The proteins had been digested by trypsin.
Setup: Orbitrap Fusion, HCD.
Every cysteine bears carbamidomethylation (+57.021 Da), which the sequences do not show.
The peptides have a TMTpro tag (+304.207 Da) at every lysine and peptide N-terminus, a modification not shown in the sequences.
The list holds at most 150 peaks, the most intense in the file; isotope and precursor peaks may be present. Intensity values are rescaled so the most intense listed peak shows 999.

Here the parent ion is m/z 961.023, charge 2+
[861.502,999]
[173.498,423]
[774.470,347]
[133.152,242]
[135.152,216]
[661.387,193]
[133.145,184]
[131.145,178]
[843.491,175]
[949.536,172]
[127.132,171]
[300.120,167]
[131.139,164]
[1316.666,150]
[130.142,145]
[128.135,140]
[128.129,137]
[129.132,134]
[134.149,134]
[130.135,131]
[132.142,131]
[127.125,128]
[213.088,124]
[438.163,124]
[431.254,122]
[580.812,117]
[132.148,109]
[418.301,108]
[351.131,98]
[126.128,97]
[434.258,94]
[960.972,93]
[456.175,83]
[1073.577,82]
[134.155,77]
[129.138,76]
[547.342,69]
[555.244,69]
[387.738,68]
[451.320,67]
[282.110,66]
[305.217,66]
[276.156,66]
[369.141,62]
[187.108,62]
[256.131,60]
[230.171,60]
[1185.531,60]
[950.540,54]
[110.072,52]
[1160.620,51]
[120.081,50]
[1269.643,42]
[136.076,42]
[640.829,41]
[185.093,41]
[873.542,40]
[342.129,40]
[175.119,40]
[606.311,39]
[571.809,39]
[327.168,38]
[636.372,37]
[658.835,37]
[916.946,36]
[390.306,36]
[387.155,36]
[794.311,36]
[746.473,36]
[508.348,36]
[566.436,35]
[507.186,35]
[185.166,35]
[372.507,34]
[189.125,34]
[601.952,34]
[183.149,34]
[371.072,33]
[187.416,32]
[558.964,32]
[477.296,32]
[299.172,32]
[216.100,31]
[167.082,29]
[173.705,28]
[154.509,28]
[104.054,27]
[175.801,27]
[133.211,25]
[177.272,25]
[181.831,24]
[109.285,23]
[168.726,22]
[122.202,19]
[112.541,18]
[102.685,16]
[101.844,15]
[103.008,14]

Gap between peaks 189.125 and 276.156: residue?
That is a gap of 87.031, so it matches serine (S) (residue mass 87.032).

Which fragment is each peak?
126.128 reporter | 127.125 reporter | 127.132 reporter | 128.129 reporter | 128.135 reporter | 129.132 reporter | 129.138 reporter | 130.135 reporter | 130.142 reporter | 131.139 reporter | 131.145 reporter | 132.142 reporter | 132.148 reporter | 133.145 reporter | 133.152 reporter | 134.149 reporter | 134.155 reporter | 135.152 reporter | 189.125 y2 | 276.156 y3 | 282.110 internal SPD-H2O | 300.120 internal SPD | 305.217 cleaved tag | 387.155 internal SPDS | 434.258 b1 | 547.342 b2 | 661.387 b3 | 746.473 a4 | 774.470 b4 | 843.491 b5-H2O | 861.502 b5 | 1073.577 b7 | 1160.620 b8 | 1316.666 b10-H2O

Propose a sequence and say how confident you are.
EINLSPDSSSVIVSGL
Probability: 99%

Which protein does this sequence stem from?
Fibronectin (Fn1, P11276), residues 1857 to 1872 (other genes whose proteins hold it: 2).

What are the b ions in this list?
b1, b2, b3, b4, b5, b7 and b8.

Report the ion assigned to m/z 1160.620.
m/z 1160.620 = b8; the first 8 residues (EINLSPDS), charge 1+.

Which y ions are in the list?
y2 and y3.